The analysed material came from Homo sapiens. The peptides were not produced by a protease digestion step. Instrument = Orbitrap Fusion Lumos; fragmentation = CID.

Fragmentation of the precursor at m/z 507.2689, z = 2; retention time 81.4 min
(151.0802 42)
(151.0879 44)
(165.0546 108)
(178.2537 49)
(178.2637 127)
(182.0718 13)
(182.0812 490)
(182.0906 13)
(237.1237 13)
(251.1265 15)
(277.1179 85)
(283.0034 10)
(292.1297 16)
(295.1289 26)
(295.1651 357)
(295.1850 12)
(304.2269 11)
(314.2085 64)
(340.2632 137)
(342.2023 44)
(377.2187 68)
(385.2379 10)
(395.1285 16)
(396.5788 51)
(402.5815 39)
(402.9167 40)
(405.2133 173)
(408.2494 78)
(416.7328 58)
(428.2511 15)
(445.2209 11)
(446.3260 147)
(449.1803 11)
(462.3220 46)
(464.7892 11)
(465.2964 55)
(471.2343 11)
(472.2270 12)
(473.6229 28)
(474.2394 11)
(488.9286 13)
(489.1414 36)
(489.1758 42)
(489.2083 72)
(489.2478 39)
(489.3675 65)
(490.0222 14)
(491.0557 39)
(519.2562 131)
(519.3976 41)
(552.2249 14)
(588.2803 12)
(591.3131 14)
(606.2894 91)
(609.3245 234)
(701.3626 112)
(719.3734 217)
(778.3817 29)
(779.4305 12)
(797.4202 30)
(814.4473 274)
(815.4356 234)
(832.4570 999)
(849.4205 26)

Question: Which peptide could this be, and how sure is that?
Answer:
- SFGINSILY, 99%

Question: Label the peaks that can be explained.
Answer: 182.0812: y1; 292.1297: b3; 295.1651: y2; 314.2085: internal SIL; 377.2187: a4; 405.2133: b4; 408.2494: y3; 428.2511: internal INSI; 519.2562: b5; 588.2803: b6-H2O; 591.3131: y5-H2O; 606.2894: b6; 609.3245: y5; 701.3626: b7-H2O; 719.3734: b7; 779.4305: y7; 814.4473: b8-H2O; 815.4356: b8-NH3; 832.4570: b8